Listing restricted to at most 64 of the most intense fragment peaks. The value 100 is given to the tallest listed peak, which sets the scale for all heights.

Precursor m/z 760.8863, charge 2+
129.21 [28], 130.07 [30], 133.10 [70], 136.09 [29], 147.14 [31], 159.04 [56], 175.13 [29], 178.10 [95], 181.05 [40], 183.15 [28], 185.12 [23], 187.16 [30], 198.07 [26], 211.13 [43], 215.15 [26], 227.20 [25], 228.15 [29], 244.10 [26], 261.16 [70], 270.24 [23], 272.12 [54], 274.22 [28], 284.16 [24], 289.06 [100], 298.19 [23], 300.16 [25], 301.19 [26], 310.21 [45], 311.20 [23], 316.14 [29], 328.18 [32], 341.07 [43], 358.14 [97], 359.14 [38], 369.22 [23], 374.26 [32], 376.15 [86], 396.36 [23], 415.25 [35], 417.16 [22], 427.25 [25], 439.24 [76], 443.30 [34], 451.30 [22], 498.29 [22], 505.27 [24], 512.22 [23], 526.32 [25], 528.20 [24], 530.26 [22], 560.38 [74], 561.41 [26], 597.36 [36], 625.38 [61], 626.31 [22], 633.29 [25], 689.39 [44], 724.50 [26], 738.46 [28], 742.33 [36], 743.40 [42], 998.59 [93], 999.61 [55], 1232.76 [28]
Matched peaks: 289.06 b2; 358.14 b3-H2O; 998.59 y8; 376.15 b3; 560.38 y4; 133.10 a1; 261.16 y2 or a2; 159.04 imm. W; 999.61 y8 M+1; 272.12 b2-NH3; 689.39 y5; 374.26 y3; 147.14 y1; 1232.76 y10; 129.21 y1-H2O; 561.41 y4 M+1; 244.10 y2-NH3; 505.27 b4-H2O; 451.30 y7 2+
Putative peptide: C[+57.0215]QSFPLVEWINK (confidence 99%)
Modifications: carbamidomethylation on C1
Calculated mass: 1519.7493 Da
Precursor mass error: +5.7 ppm
Explained intensity: 41%
Protein match: Uncharacterized protein (Tb04.1H19.1160, Q584C9)
Residues: 429-440
Observed mass: 1519.758 Da
Stretches of unproven order: C1-Q2, L6-V7, I10-N11

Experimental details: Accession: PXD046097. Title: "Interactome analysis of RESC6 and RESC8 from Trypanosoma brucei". The sample comes from Trypanosoma brucei. The sample: strain: procyclic form 29-13; material: mitochondrial extract; extract: streptavidin pulldown of biotinylated proteins; genotype: RESC6-TurboID, RESC14 RNAi. Digestion of the proteins employed trypsin. Acquisition details: instrument Orbitrap Fusion Lumos, fragmentation HCD. MS2 resolution: low (0.5 m/z tolerance).